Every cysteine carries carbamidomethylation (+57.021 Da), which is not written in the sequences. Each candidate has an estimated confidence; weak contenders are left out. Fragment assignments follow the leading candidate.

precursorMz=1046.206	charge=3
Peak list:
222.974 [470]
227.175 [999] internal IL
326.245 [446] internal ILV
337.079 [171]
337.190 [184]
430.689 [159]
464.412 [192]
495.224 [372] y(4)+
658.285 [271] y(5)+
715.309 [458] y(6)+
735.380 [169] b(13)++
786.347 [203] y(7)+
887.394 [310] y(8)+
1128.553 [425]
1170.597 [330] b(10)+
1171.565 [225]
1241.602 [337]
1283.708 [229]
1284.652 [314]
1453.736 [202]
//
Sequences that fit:
1. RILVVDDNNMIADLAEIILQTAGYSCTK, probability 90%
Modified residues: only the fixed ones | Elemental formula: C135H226N36O45S2 | Calculated monoisotopic mass: 3135.5944 Da | Protein's organism: Nitrososphaera viennensis | Residues the ladder does not order: R1-M10, I11-D13, L14-Q20, S25-K28

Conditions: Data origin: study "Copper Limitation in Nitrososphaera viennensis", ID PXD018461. Sample organism: Nitrososphaera viennensis EN76. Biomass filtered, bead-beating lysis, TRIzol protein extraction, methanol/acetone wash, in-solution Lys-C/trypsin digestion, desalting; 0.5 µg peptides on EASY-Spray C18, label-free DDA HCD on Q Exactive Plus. Sample conditions: strain: EN76; material: cells; treatment: copper limitation (TETA chelator); time: 13 days; extract: TRIzol protein extract. Peptides were produced with trypsin as the protease. Analysis was carried out on Q Exactive Plus. Charge deconvolution was applied to those fragments whose charge was readable.